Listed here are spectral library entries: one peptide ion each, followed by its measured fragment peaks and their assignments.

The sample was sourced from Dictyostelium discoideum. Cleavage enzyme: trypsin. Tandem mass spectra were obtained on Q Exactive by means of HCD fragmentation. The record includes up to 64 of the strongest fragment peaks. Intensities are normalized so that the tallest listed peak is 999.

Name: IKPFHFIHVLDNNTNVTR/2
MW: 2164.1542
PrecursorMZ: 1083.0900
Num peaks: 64
175.120 84 y1
198.124 52
226.119 434
239.114 52
240.098 210
257.126 247
272.175 89
285.135 54
325.189 152
337.152 70
351.131 63
354.179 202
367.174 67
368.157 220
382.188 212 int(PFH)
385.184 151
398.216 75
460.200 164
465.212 64
480.191 53
482.241 310
513.244 58
529.256 239 int(PFHF)
538.278 67
569.271 51
587.290 54
607.261 68
610.300 60
624.270 56
638.297 55
642.341 292 int(PFHFI)
685.353 57
701.333 134
741.231 66
788.364 597
818.414 403 y7
840.432 182 y14^2
878.475 73
901.452 461
903.453 71
919.447 63
929.453 89
933.428 187 y8
954.484 181
962.496 999 y16^2
962.822 119
964.458 64
1014.538 417
1016.549 90
1017.536 66 y17-18^2
1020.570 66 b8
1027.540 151
1046.526 558 y9
1075.089 85
1075.559 67
1113.604 213
1145.604 308 y10
1282.656 789 y11
1338.723 239
1395.749 444 y12
1396.745 468 y12 13C
1542.827 424 y13
1679.869 84 y14
1923.992 80 y16
Match confidence: near certain

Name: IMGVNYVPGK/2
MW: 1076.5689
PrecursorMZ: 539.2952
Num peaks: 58
84.045 14
84.082 125 immonium K-17
86.097 999 immonium L/I
87.056 15 immonium N
101.072 16
104.054 118 immonium M
120.081 53
124.113 50
129.103 205 y1-18
130.087 64 y1-17
136.076 217 immonium Y
147.113 80 y1
149.045 21
155.082 47 int(PG)
157.098 22 int(GV)
167.056 50
169.134 741 int(VP-28)
172.117 16
173.092 16
173.130 19
175.120 19
186.125 23 y2-18
189.069 51 int(MG)
197.129 22 int(VP)
204.135 174 y2
217.138 697 a2
244.094 26
245.133 134 b2
249.161 118
250.119 29 int(NY-28)
271.141 132 int(GVN)
278.115 79 int(NY)
283.176 50 y3-18
288.138 22 int(MGV)
299.063 100
301.061 124
301.188 991 y3
302.154 93 b3
325.186 18
357.176 23
377.184 74 int(VNY)
400.258 59 y4
406.208 81
417.038 59
418.036 30
431.231 17
434.207 145 int(GVNY)
470.254 18
488.249 51
505.279 58
516.247 23
533.272 66
565.249 29
619.287 18
677.363 50 y6
833.450 154 y8
930.216 18
964.499 43 y9
Match confidence: near certain

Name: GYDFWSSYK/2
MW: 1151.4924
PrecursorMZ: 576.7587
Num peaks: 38
84.045 31
84.082 100 immonium K-17
86.097 336
87.045 159
89.061 133
101.006 36
102.056 29
111.045 24
113.060 39
120.082 261 immonium F
129.103 165 y1-18
130.066 51
130.087 37 y1-17
131.071 36
132.081 31
133.086 116
136.076 842 immonium Y
147.113 184 y1
153.055 28
155.071 27
159.092 167 immonium W
167.020 54
175.087 29
175.120 29
193.098 999 a2
221.093 238 b2
223.109 29
235.109 150
244.166 35
310.177 97 y2
336.121 149 b3
355.071 34
397.210 93 y3
484.237 188 y4
608.295 33
670.322 174 y5
817.382 125
932.412 209 y7
Match confidence: near certain

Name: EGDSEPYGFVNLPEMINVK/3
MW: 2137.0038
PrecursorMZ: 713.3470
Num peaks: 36
147.113 45 y1
159.559 34
187.072 43 b2
214.119 170 int(VN)
227.103 304 int(EP)
228.134 50 int(NL)
233.129 105
302.099 66 b3
318.145 100 int(PYG)
327.204 48 int(VNL)
343.198 60 y3-17
358.145 234 int(PEM)
360.226 207 y3
415.726 285 y7^2
437.221 54
465.217 102 int(PYGF)
471.231 69 int(LPEM)
473.309 86 y4
482.154 57
500.165 75 b5-18
518.174 100 b5
564.285 75 int(PYGFV)
585.268 59 int(PEMIN)
604.351 245 y5
678.322 152 int(PYGFVN)
684.339 103 int(PEMINV)
733.392 215 y6
791.410 61
817.300 97 b8-18
830.448 999 y7
835.316 241 b8
964.352 74
982.383 404 b9
1057.569 154 y9
1081.456 68 b10
2101.859 80
Match confidence: near certain